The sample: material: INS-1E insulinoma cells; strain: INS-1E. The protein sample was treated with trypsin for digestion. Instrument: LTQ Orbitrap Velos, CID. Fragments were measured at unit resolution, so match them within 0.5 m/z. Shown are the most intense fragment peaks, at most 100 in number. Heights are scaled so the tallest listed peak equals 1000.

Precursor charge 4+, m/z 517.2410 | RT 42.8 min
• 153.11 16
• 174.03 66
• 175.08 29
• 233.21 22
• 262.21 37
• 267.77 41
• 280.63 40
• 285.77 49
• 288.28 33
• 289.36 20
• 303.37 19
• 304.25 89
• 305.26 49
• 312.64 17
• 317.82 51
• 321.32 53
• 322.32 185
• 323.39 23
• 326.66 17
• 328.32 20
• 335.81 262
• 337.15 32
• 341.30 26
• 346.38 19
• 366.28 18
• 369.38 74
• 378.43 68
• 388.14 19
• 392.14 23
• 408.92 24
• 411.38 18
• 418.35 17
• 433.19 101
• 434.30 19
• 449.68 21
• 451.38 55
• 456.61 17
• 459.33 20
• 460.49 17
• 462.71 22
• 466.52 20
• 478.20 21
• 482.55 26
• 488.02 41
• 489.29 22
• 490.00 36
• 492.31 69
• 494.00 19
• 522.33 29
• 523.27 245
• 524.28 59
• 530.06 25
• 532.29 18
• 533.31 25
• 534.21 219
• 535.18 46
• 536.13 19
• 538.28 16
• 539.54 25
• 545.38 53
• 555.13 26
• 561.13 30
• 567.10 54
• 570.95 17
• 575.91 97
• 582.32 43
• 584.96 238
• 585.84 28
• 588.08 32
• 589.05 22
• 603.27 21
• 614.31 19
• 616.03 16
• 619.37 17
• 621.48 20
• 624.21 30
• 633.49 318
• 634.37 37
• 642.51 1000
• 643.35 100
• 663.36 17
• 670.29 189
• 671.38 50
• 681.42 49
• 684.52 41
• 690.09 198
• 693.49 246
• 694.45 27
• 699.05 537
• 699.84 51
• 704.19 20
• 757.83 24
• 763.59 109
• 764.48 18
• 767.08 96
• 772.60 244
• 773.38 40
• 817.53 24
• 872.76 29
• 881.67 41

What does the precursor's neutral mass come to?
Take the m/z, subtract 1.00728, multiply what remains by 4, and you get 2064.935 Da.

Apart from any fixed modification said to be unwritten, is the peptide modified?
Affirmative: an iTRAQ 8-plex tag on the N-terminus, dioxidation on W1 and oxidation on M2.

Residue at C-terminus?
Arginine (R)

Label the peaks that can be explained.
y2 = 304.25, y3 = 433.19, y4 = 534.21, y9++ = 584.96, y10++ = 642.51, y11++ = 699.05, y12++ = 772.60, b1 = 523.27, b2 = 670.29, b2++ = 335.81, b8++ = 693.49, b9++ = 767.08, y9-H2O++ = 575.91, y10-H2O++ = 633.49, y3 iso1 = 434.30, b1 iso1 = 524.28, y4 iso1 = 535.18, b2 iso1 = 671.38

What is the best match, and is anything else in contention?
(itraq8)-W(diox)M(ox)IDSRDEFTEER [0.90]

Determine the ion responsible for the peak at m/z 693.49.
The peak at m/z 693.49 is assigned to b8++, which represents the first 8 residues (WMIDSRDE), charge 2+.

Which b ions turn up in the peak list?
b1, b2, b8 and b9.

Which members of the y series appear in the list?
y2, y3, y4, y9, y10, y11 and y12.

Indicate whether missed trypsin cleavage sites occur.
Cleavage was missed after R6, for a total of 1.